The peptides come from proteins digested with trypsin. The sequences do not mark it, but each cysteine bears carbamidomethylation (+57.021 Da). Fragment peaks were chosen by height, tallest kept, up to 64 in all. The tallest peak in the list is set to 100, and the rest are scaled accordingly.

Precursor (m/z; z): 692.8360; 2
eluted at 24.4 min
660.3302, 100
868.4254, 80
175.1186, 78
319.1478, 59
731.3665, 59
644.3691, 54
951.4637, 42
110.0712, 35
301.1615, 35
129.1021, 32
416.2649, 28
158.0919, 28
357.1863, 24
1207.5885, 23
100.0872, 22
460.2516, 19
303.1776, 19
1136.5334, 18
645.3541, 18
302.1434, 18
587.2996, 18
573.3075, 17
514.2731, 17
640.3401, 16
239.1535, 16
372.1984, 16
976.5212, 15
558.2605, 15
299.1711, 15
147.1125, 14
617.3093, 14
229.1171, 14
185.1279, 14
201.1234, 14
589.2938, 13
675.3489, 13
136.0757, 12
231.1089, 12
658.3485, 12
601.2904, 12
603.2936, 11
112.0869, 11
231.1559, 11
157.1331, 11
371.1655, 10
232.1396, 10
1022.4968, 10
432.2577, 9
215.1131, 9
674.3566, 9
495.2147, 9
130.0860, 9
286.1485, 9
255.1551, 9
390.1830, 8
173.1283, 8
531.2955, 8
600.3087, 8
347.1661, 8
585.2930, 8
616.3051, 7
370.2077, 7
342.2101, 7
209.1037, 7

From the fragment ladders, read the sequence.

The precursor sits at m/z 692.8360 with charge 2+, so the neutral mass is 1383.657 Da.

y series, C-terminal residue first, counted from water plus a proton (19.018):
y1 175.1186: +156.1008 = R
y3 347.1661: +172.0475 = a gap, perhaps D + G
y4 460.2516: +113.0855 = L/I
y5 589.2938: +129.0422 = E
y6 660.3302: +71.0364 = A
y7 731.3665: +71.0363 = A
y8 868.4254: +137.0589 = H
From the end of the y ladder to the whole peptide (MH+): 516.24 = an unassigned stretch

b series (read from the N-terminus; start 1.007, a proton):
b2 185.1279: +184.1206 = a gap, perhaps A + L/I
b3 299.1711: +114.0432 = N
b4 370.2077: +71.0366 = A

Across the two ladders, b 370.2077 to the complement of y 868.4254: 147.04 = M(+15.99)

The steps fix [184.1206 Da]NAM(+15.99)HAAEL[172.0475 Da]R, where a mass stands for residues that they leave open. Read L as L or I.

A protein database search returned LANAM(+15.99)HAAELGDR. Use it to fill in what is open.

184.1206 Da is LA, whose residues add up to 184.121.
172.0475 Da is GD, whose residues add up to 172.048.
The peptide's calculated mass is 1383.656 Da.

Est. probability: 0.99
Peak identities: y6 (660.33), y8 (868.43), y1 (175.12), y7 (731.37), y9-CH4SO (951.46), immonium H (110.07), y1-NH3 (158.09), y4 (460.25), b3 (299.17), b2 (185.13), y5 (589.29), immonium R-NH3 (112.09), a2 (157.13), y10-CH4SO (1022.50), y3 (347.17), b4 (370.21), a4 (342.21), internal HA (209.10)